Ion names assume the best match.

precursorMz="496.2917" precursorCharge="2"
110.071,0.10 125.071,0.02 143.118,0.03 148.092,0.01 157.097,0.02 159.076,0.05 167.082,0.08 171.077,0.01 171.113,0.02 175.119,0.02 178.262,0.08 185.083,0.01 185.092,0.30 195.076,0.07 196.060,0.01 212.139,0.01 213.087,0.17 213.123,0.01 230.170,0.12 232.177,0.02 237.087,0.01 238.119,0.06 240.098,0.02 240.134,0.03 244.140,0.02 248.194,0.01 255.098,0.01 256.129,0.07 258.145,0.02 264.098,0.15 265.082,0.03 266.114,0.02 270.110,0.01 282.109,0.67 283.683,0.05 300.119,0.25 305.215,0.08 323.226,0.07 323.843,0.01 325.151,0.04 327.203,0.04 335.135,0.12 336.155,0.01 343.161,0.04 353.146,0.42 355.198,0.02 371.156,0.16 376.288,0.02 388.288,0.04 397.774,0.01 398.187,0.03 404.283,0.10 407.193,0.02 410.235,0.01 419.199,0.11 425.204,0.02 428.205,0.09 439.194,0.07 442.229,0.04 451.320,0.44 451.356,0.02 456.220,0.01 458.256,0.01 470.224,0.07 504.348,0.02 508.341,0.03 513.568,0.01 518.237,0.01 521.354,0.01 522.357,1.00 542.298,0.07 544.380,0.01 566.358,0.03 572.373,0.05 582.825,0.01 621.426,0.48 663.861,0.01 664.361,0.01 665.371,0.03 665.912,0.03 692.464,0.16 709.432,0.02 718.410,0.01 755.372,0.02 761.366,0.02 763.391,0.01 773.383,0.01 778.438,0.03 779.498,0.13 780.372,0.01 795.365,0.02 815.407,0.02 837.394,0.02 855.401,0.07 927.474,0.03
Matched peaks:
143.118	int. AV-CO
159.076	int. SA
171.113	int. AV
185.092	a2
195.076	b2-H2O
213.087	b2
238.119	int. PSA-H2O
240.134	int. SAV-H2O
256.129	int. PSA
258.145	int. SAV
282.109	b3-H2O
300.119	b3
305.215	tag ion
343.161	a4
353.146	b4-H2O
355.198	int. PSAV
371.156	b4
442.229	a5
451.320	y1
470.224	b5
504.348	y2-H2O
522.357	y2
621.426	y3
692.464	y4
779.498	y5
Interpretation: DPSAVAK(+304.21) (0.95)
Mods: a TMTpro tag on K7
Calculated mass: 990.5671 Da
Explained intensity: 67%
Cleavages seen: 5 of 6
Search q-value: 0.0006
Neutral mass: 990.569 Da

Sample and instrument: The analysed material came from Mus musculus. Sample conditions: material: heart. Protein digestion was performed with trypsin. Instrument and fragmentation method: Orbitrap Fusion Lumos, HCD.